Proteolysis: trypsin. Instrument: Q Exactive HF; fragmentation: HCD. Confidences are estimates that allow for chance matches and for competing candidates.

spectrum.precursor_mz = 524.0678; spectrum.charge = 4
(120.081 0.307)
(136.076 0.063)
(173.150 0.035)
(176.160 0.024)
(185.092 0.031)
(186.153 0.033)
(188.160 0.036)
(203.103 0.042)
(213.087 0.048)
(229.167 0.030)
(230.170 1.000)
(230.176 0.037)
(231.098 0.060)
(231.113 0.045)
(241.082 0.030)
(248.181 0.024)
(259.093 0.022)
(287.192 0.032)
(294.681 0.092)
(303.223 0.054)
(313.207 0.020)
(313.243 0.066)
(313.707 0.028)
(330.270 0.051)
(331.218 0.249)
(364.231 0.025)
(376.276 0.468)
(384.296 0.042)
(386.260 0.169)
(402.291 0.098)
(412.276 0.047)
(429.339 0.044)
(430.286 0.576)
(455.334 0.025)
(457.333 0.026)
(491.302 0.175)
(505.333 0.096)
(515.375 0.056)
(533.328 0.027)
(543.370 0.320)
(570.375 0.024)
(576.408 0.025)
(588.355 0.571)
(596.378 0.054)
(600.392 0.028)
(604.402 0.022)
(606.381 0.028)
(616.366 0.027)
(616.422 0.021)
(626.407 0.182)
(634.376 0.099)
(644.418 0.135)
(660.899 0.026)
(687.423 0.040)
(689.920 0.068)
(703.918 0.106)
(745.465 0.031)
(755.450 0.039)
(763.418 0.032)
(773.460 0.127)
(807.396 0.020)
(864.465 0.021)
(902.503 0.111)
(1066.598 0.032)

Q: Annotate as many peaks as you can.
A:
y1: 376.276
y2: 491.302
y3: 588.355
y3^2: 294.681
y4: 687.423
y6^2: 596.378
y7^2: 660.899
b1: 331.218
b2: 430.286
b3: 543.370
b4: 644.418
b5: 773.460
b6: 902.503
b8^2: 703.918
b2-H2O: 412.276
b4-H2O: 626.407
b5-H2O: 755.450
a1: 303.223
a2: 402.291
a3: 515.375
a4: 616.422
a5: 745.465
internal-PD-CO: 185.092
internal-TE-CO: 203.103
internal-PD: 213.087
internal-TE: 231.098
internal-EE-H2O: 241.082
internal-EE: 259.093
internal-K(+229.16)V-CO: 429.339
internal-K(+229.16)V: 457.333
internal-FK(+229.16): 505.333
internal-FK(+229.16)V: 604.402
internal-EFK(+229.16)-H2O: 616.366
internal-EFK(+229.16): 634.376
internal-EEFK(+229.16): 763.418
imm. F: 120.081
tag ion: 230.170

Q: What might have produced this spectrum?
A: (+229.16)-TVITEEFK(+229.16)VPDK(+229.16) (confidence 99%)

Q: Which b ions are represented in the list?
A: b1, b2, b3, b4, b5, b6 and b8.